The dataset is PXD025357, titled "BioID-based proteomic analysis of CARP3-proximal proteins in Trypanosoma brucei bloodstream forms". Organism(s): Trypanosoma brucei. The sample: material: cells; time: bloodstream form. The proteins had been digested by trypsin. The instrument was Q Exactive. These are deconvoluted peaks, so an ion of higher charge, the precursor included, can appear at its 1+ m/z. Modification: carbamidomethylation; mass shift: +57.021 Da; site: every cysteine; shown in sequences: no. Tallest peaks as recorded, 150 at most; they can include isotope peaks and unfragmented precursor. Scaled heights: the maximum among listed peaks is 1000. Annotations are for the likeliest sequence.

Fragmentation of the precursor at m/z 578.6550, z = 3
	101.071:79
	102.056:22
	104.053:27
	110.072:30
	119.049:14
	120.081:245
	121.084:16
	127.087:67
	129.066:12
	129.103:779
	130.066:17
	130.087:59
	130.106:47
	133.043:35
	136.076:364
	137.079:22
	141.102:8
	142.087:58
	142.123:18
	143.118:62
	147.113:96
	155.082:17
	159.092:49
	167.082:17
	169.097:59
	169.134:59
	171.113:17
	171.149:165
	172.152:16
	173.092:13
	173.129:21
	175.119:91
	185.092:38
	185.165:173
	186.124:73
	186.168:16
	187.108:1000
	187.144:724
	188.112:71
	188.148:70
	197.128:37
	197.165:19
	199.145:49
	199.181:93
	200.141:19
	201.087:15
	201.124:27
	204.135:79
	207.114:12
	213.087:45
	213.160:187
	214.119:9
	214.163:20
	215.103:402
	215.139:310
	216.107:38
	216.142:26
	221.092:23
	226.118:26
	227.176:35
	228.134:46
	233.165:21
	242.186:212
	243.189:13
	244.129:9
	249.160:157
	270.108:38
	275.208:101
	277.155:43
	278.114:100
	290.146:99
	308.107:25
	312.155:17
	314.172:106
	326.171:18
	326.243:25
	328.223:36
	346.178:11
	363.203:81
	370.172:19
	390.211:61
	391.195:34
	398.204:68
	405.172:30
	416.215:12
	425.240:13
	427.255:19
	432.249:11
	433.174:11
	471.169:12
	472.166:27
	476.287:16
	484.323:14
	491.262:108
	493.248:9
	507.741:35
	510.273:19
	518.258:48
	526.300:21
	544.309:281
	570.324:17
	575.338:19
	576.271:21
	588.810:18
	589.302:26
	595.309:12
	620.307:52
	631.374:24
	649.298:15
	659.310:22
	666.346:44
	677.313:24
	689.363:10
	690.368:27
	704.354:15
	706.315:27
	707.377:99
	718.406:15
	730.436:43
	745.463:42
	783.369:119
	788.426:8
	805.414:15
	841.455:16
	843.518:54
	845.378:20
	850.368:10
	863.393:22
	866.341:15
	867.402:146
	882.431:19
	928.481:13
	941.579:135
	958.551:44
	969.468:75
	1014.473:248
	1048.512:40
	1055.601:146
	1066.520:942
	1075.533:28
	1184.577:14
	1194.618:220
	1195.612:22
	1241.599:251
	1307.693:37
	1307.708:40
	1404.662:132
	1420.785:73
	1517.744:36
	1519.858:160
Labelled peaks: 147.113 is y1; 204.135 is y2; 390.211 is y3; 491.262 is y4; 620.307 is y5; 783.369 is y6; 882.431 is y7; 969.468 is y8; 1066.520 is y9; 1194.618 is y10; 1307.693 is y11; 1420.785 is y12; 1519.858 is y13; 215.103 is b2; 314.172 is b3; 427.255 is b4; 129.103 is y1-H2O; 130.087 is y1-NH3; 186.124 is y2-H2O; 1048.512 is y9-H2O; 588.810 is y10-H2O 2+; 589.302 is y10-NH3 2+; 187.108 is a2; 326.243 is internal VIL; 576.271 is internal PSVYE; 677.313 is internal PSVYET; 102.056 is imm. E; 136.076 is imm. Y; 159.092 is imm. W; 130.106 is y1-H2O isotope; 137.079 is imm. Y isotope; 188.112 is a2 isotope; 216.107 is b2 isotope; 1195.612 is y10 isotope
Candidates, best first:
1. DVVILKPSVYETWGK 0.99
Modified residues: none
Monoisotopic mass: 1732.9400 Da
Measured neutral mass: 1732.943 Da